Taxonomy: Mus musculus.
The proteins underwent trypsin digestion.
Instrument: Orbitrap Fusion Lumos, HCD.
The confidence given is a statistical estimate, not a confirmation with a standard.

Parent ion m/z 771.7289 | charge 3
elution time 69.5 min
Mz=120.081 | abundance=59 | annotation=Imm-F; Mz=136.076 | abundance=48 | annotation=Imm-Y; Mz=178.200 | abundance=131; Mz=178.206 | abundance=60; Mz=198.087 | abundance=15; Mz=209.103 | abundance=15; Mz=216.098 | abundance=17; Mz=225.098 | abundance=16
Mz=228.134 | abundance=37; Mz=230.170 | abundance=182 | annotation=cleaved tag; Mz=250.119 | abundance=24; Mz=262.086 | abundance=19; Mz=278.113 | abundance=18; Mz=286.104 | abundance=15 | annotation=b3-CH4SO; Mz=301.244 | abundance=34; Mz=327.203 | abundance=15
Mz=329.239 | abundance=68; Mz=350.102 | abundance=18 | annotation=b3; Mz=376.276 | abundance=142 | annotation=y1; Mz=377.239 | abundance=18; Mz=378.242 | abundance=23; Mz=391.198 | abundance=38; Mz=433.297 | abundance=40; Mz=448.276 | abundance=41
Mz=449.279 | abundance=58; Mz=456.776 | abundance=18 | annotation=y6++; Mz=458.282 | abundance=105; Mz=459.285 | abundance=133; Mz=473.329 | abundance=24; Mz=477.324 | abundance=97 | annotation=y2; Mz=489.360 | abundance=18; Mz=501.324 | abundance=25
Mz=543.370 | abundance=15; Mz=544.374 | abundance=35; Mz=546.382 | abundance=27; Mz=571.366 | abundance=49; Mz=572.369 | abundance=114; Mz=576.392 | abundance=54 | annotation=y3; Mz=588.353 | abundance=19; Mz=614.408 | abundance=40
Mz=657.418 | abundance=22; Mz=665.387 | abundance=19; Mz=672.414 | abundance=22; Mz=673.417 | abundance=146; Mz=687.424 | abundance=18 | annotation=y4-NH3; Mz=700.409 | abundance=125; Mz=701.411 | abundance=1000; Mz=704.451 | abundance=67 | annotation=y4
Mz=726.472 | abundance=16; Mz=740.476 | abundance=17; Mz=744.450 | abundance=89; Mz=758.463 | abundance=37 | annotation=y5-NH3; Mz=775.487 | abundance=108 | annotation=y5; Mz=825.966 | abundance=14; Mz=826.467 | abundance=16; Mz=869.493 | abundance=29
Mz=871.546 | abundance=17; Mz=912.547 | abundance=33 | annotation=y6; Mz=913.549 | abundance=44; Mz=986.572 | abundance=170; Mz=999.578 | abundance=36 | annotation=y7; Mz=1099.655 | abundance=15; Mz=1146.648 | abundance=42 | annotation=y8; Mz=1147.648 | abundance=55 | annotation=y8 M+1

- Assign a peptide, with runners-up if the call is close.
  SDM[Oxidation]NTVLNYIFSHAQVTK[TMT6plex], probability 99%